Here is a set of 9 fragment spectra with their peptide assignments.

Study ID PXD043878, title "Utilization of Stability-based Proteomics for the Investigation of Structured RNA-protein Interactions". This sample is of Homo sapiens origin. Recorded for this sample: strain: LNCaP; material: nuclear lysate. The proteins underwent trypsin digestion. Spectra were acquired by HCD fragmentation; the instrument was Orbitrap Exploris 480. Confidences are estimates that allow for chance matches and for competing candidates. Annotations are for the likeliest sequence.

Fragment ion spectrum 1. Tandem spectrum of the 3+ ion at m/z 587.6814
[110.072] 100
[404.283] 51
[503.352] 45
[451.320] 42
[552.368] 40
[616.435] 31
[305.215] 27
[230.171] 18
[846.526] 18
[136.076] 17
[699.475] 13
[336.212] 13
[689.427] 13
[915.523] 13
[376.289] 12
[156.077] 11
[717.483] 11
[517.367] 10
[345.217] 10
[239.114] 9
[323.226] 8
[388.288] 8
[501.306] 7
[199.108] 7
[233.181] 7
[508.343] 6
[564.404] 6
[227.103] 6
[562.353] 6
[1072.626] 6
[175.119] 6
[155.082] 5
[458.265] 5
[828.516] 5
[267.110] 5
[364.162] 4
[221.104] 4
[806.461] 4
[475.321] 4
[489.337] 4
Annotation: y1 451.320 | y2 552.368 | y3 689.427 | y3^2 345.217 | y5 915.523 | y5^2 458.265 | b1 404.283 | b2 503.352 | b3 616.435 | b4 717.483 | b5 846.526 | b7 1072.626 | y3-H2O^2 336.212 | b4-H2O 699.475 | b5-H2O 828.516 | a1 376.289 | int EP-CO 199.108 | int HT-H2O 221.104 | int EP 227.103 | int HT 239.114 | int EH 267.110 | int PEH 364.162 | imm(H) 110.072 | whole tag 305.215
Ranked matches:
  [TMTpro]-VVITEPEHTK[TMTpro] | 99%
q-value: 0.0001
Protein match: Protein RCC2 (RCC2, Q9P258)
Location: 83-92
Protein's organism: Homo sapiens
Cleavage: one end was not made by the enzyme

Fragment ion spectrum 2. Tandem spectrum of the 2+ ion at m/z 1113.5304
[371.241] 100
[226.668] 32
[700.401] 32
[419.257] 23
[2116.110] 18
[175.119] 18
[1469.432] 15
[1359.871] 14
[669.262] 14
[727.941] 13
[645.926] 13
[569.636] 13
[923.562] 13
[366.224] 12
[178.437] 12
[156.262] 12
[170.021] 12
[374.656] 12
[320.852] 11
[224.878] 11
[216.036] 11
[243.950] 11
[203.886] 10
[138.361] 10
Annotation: y1 175.119 | y3 371.241 | y6 700.401 | b1 419.257
Ranked matches:
  [TMTpro]-NSWFENAEEDLTDPVR | 90%
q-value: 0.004
Protein match: Spectrin alpha chain, non-erythrocytic 1 (SPTAN1, Q13813)
Location: 2104-2119
Protein's organism: Homo sapiens
Cleavage: one end was not made by the enzyme

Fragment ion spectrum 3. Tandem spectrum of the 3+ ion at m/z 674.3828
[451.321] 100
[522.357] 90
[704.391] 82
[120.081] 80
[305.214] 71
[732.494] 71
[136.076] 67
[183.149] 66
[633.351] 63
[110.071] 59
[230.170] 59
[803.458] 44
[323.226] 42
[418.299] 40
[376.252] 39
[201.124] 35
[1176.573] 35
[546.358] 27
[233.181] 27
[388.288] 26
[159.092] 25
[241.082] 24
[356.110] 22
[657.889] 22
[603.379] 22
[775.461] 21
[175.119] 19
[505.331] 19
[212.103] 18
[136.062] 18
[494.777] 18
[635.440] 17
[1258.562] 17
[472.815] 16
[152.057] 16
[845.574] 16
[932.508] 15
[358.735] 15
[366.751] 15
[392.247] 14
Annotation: y1 451.321 | y2 522.357 | y3 635.440 | y4 732.494 | y4^2 366.751 | y5 845.574 | b1 376.252 | b3 633.351 | b4 704.391 | b5 803.458 | b6 932.508 | b8 1176.573 | y2-NH3 505.331 | a5 775.461 | whole tag 305.214
Ranked matches:
  [TMTpro]-AQEAVEEDIPIAK[TMTpro] | 99%
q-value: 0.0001
Protein match: Large ribosomal subunit protein bL12m (MRPL12, P52815)
Location: 113-125
Protein's organism: Homo sapiens
Cleavage: one end was not made by the enzyme

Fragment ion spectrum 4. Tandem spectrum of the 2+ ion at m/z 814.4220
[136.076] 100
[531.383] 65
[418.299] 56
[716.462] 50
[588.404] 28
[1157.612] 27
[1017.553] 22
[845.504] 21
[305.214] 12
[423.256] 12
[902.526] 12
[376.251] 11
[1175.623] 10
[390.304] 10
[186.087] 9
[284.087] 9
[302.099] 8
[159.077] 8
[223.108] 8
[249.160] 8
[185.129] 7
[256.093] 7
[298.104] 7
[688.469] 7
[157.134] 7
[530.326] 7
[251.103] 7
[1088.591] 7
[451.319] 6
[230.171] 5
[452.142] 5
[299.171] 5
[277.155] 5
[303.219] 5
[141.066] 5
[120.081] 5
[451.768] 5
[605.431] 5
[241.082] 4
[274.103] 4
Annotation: b1 418.299 | b2 531.383 | b3 588.404 | b4 716.462 | b5 845.504 | b6 902.526 | b7 1017.553 | b8 1088.591 | b9 1175.623 | y2-H2O 159.077 | b9-H2O 1157.612 | a1 390.304 | a4 688.469 | int LA-CO 157.134 | int LA 185.129 | int GQ 186.087 | int SY-CO 223.108 | int YL-CO 249.160 | int SY 251.103 | int DAS-H2O 256.093 | int DAS 274.103 | int YL 277.155 | int EGD-H2O 284.087 | int LGQ 299.171 | int EGD 302.099 | imm(Y) 136.076 | whole tag 305.214
Ranked matches:
  [TMTpro]-ILGQEGDASYLAS | 99%
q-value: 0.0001
Protein match: Interleukin enhancer-binding factor 2 (ILF2, Q12905)
Location: 329-341
Protein's organism: Homo sapiens
Cleavage: one end was not made by the enzyme

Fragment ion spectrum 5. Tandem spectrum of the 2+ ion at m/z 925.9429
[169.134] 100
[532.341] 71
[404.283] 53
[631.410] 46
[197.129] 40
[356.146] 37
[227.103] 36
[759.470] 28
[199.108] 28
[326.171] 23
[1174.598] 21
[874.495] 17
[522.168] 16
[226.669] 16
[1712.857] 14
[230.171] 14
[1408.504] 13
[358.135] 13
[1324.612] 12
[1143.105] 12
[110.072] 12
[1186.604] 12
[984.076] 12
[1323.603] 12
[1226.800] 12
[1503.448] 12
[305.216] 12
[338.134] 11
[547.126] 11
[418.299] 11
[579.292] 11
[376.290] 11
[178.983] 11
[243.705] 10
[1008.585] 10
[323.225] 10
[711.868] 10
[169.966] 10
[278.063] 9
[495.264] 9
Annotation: b1 404.283 | b2 532.341 | b3 631.410 | b4 759.470 | b5 874.495 | b8 1174.598 | b9 1323.603 | a1 376.290 | int PVE 326.171 | int QDN 358.135 | whole tag 305.216 | b9 13C 1324.612
Ranked matches:
  [TMTpro]-VQVQDNEGC[Methylthio]PVEAL | 99%
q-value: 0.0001
Protein match: Filamin-A (FLNA, P21333)
Location: 709-722
Protein's organism: Homo sapiens
Cleavage: one end was not made by the enzyme

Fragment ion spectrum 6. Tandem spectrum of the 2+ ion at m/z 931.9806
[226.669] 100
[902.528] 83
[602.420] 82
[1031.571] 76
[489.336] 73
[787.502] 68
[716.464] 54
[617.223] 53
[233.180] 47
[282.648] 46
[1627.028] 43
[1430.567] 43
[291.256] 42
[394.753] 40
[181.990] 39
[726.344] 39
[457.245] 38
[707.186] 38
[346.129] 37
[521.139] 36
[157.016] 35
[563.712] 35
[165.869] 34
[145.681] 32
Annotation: b2 489.336 | b3 602.420 | b4 716.464 | b5 787.502 | b6 902.528 | b7 1031.571
Ranked matches:
  [TMTpro]-ALINADELASDVAGAE | 90%
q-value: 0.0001
Protein match: Spectrin alpha chain, non-erythrocytic 1 (SPTAN1, Q13813)
Location: 382-397
Protein's organism: Homo sapiens
Cleavage: one end was not made by the enzyme

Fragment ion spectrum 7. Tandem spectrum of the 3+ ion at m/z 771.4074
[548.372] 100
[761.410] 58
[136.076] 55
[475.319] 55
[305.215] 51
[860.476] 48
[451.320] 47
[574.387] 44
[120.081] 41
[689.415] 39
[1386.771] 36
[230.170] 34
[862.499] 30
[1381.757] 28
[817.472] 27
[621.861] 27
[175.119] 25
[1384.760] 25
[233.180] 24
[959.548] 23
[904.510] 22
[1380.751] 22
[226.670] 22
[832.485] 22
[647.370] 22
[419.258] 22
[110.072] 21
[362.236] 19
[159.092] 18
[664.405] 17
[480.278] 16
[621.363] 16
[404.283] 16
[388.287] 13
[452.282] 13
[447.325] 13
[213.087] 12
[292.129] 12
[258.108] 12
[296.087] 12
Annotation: y1 451.320 | y2 548.372 | b1 419.258 | b3 647.370 | b4 761.410 | b5 860.476 | b6 959.548 | a5 832.485 | whole tag 305.215
Ranked matches:
  [TMTpro]-NLDNVVEDSM[Oxidation]LVDPK[TMTpro] | 99%
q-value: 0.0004
Protein match: Vigilin (HDLBP, Q00341)
Location: 796-810
Protein's organism: Homo sapiens
Cleavage: one end was not made by the enzyme

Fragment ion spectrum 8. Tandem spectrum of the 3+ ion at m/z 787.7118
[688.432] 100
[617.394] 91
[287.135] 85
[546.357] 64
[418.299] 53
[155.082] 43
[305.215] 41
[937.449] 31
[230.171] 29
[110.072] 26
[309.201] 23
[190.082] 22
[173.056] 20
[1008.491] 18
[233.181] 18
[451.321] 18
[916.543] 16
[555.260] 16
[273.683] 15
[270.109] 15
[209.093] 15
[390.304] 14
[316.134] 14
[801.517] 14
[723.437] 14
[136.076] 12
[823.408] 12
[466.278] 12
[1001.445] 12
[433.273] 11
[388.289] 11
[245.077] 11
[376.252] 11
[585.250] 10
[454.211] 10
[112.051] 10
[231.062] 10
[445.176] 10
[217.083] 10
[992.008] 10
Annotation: y2 190.082 | y3 287.135 | y10 1001.445 | b1 418.299 | b2 546.357 | b3 617.394 | b4 688.432 | b5 801.517 | b6 916.543 | y2-NH3 173.056 | y3-NH3 270.109 | y8-CH4SO 823.408 | y10-CH4SO 937.449 | y11-CH4SO 1008.491 | a1 390.304 | int PG 155.082 | int DE-CO 217.083 | int DD 231.062 | int DE 245.077 | int PAM[Oxidation] 316.134 | int PAM[Oxidation]E 445.176 | whole tag 305.215
Ranked matches:
  [TMTpro]-LQAALDDEEAGGRPAM[Oxidation]EPGN | 90%
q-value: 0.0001
Protein match: Heterogeneous nuclear ribonucleoprotein U (HNRNPU, Q00839)
Location: 38-57
Protein's organism: Homo sapiens
Cleavage: one end was not made by the enzyme

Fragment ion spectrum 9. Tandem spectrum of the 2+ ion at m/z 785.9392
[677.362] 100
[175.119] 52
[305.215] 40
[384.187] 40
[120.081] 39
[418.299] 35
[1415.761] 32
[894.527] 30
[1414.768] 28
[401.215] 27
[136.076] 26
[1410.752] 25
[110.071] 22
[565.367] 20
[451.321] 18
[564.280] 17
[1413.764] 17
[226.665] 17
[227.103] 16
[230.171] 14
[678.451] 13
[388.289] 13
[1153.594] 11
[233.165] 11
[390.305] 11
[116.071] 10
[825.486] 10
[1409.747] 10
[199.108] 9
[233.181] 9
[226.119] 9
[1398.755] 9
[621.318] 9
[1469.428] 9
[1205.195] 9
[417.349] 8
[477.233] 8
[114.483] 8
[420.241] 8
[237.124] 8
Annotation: y1 175.119 | y3 401.215 | y4 564.280 | y5 677.362 | y9 1153.594 | b1 418.299 | b2 565.367 | b3 678.451 | b5 894.527 | y3-NH3 384.187 | a1 390.305 | int PE-CO 199.108 | int PE 227.103 | int FLTD 477.233 | imm(F) 120.081 | imm(Y) 136.076 | whole tag 305.215
Ranked matches:
  [TMTpro]-LFLTDLYPER | 99%
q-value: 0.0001
Protein match: Septin-2 (SEPTIN2, Q15019)
Location: 57-66
Protein's organism: Homo sapiens
Cleavage: one end was not made by the enzyme